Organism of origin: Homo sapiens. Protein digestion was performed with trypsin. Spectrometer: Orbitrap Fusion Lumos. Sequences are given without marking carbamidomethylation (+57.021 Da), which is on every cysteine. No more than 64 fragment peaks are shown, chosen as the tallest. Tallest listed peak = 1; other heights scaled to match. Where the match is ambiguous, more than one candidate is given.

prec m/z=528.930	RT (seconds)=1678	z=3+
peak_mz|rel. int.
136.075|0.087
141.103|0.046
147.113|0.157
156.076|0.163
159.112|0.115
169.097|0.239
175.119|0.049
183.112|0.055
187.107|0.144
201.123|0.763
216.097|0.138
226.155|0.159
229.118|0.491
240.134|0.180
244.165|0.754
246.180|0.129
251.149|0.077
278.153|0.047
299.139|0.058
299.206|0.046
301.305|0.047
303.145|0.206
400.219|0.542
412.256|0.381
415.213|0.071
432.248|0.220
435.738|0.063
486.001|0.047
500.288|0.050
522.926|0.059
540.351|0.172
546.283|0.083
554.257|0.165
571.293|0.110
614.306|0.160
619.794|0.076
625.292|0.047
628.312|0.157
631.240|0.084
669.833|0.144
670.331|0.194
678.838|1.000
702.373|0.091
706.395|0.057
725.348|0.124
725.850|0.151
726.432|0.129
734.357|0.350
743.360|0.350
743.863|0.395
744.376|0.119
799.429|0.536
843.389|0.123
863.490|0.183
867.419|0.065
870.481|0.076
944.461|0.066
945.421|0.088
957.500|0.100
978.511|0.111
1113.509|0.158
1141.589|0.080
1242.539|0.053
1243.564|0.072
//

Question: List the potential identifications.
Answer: VETNYDHWKPAPK [high, 99%]

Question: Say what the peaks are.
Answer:
* 136.075 = Imm-Y
* 141.103 = int PA-CO
* 147.113 = y1
* 169.097 = int PA
* 201.123 = a2
* 216.097 = int TN
* 226.155 = y2-H2O
* 229.118 = b2
* 244.165 = y2
* 412.256 = y4
* 432.248 = y7 2+
* 522.926 = prec-H2O 3+
* 540.351 = y5
* 571.293 = y9 2+
* 619.794 = y10-NH3 2+
* 628.312 = y10 2+
* 669.833 = y11-H2O 2+
* 670.331 = y11-NH3 2+
* 678.838 = y11 2+
* 726.432 = y6
* 734.357 = y12-H2O 2+
* 743.360 = y12 2+
* 743.863 = y12 2+ M+1
* 863.490 = y7
* 978.511 = y8
* 1141.589 = y9